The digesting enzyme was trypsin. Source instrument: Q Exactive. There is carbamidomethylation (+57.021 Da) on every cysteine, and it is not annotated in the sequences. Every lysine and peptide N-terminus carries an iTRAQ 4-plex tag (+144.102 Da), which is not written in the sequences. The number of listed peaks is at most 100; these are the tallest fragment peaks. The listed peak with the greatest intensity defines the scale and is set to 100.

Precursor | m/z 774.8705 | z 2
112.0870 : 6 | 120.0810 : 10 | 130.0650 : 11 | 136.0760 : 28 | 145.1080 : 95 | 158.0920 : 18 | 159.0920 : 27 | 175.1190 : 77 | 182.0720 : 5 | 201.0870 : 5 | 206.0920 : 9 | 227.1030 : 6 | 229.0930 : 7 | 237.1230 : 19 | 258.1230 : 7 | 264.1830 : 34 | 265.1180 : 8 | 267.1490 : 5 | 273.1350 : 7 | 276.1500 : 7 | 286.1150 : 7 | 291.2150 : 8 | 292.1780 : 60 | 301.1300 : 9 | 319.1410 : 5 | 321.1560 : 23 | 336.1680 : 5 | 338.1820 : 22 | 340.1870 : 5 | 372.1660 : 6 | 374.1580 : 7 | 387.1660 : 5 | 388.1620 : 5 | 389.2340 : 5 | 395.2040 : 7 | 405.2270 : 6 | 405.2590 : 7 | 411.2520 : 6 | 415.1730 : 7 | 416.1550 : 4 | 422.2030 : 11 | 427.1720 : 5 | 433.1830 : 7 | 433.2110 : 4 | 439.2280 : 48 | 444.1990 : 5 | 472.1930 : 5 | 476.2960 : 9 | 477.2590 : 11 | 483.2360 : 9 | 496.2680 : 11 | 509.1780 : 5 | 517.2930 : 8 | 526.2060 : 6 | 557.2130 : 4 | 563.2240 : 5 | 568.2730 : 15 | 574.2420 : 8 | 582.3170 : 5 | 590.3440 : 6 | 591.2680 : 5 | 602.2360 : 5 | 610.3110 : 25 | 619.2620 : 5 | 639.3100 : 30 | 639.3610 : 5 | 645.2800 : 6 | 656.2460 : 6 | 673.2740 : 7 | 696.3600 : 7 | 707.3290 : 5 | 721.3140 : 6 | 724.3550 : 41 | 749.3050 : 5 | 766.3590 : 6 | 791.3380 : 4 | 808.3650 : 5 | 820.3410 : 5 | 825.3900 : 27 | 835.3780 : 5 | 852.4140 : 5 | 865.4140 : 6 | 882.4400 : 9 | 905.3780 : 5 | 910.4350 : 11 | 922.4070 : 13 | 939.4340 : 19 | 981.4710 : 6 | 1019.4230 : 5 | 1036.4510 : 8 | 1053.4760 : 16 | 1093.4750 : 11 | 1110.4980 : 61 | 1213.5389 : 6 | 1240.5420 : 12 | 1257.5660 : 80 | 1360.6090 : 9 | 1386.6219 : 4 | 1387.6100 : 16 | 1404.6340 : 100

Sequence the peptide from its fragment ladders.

A neutral mass of 1547.726 Da follows from the precursor at m/z 774.8705 with charge 2+.

y ions, from the C-terminus, starting at water plus a proton (19.018):
y1 175.1190: +156.1012 = R
y2 338.1820: +163.0630 = Y
y3 439.2280: +101.0460 = T
y4 568.2730: +129.0450 = E
y5 639.3100: +71.0370 = A
y6 825.3900: +186.0800 = W
y7 939.4340: +114.0440 = N
y8 1053.4760: +114.0420 = N
y10 1257.5660: +204.0900 = possibly F + G (order not shown)
Whole peptide (MH+) minus the last y ion: 291.17 = F with the terminal +144.10

b series read N-terminus first; origin at a proton (1.007):
b1 292.1780: +291.1707 = F with the terminal +144.10
b3 496.2680: +204.0900 = possibly F + G (order not shown)
b4 610.3110: +114.0430 = N
b5 724.3550: +114.0440 = N
b6 910.4350: +186.0800 = W
b7 981.4710: +71.0360 = A

From these steps alone: F{204.0900}NNWAETYR.

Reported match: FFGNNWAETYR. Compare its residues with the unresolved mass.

The gap of 204.0900 is FG, calculated 204.090.
The whole peptide comes to 1547.728 Da, against 1547.726 measured.

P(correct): 0.99
Fragment matches:
y1: 175.12
y2: 338.18
y3: 439.23
y4: 568.27
y5: 639.31
y6: 825.39
y7: 939.43
y8: 1053.48
y10: 1257.57
b1: 292.18
b3: 496.27
b4: 610.31
b5: 724.36
b6: 910.44
b7: 981.47
y1-NH3: 158.09
y2-NH3: 321.16
y3-NH3: 422.20
y6-NH3: 808.37
y7-NH3: 922.41
y8-NH3: 1036.45
y10-NH3: 1240.54
b5-NH3: 707.33
a1: 264.18
a2: 411.25
a4: 582.32
a5: 696.36
a6: 882.44
precursor-NH3 2+: 766.36
int AE: 201.09
int NN: 229.09
int TY-CO: 237.12
int WA: 258.12
int TY: 265.12
int NW-CO: 273.14
int GNN: 286.12
int NW: 301.13
int FGN: 319.14
int NWA: 372.17
int WAE: 387.17
int NNW: 415.17
int FGNN: 433.18
int GNNW: 472.19
imm R-NH3: 112.09
imm F: 120.08
imm Y: 136.08
imm W: 159.09
tag ion: 145.11